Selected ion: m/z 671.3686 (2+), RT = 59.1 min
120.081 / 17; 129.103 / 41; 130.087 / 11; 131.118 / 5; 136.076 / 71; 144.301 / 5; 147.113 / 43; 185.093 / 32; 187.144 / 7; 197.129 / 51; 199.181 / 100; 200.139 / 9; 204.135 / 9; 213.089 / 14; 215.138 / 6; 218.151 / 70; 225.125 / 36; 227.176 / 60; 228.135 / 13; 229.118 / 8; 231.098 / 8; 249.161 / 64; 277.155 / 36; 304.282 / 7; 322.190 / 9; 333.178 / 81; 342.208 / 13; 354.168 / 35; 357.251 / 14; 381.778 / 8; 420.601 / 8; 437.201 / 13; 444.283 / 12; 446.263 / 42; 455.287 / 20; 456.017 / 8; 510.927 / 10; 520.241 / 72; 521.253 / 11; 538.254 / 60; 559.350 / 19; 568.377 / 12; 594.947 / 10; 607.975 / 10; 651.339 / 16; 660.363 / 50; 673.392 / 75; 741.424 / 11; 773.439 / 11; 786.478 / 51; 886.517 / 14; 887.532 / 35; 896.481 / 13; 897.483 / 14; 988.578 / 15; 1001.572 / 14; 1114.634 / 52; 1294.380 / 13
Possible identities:
1) (pyro)-QIETTLNILDAK - 99%
Chemical formula: C59H100N14O21 | Calculated monoisotopic mass: 1340.7187 Da | Share of listed intensity explained: 59% | Source protein: WASH complex subunit 3 (WASHC3, Q9Y3C0) | Location: 61-72 | Protein's organism: Homo sapiens | Neutral mass: 1340.723 Da | Stretches of unproven order: Q1-I2
Peak annotations:
mz,ion
147.113,y1+
218.151,y2+
333.178,y3+
446.263,y4+
559.350,y5+
673.392,y6+
786.478,y7+
887.532,y8+
988.578,y9+
225.125,b2+
354.168,b3+
896.481,b8+
129.103,y1-H2O+
130.087,y1-NH3+
200.139,y2-H2O+
437.201,b4-H2O+
538.254,b5-H2O+
651.339,b6-H2O+
197.129,a2+
199.181,internal IL-CO
213.089,internal ET-H2O
227.176,internal IL
228.135,internal LN
229.118,internal LD
231.098,internal ET
897.483,b8+ M+1

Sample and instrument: Species of origin: Homo sapiens. Fragmentation type: HCD.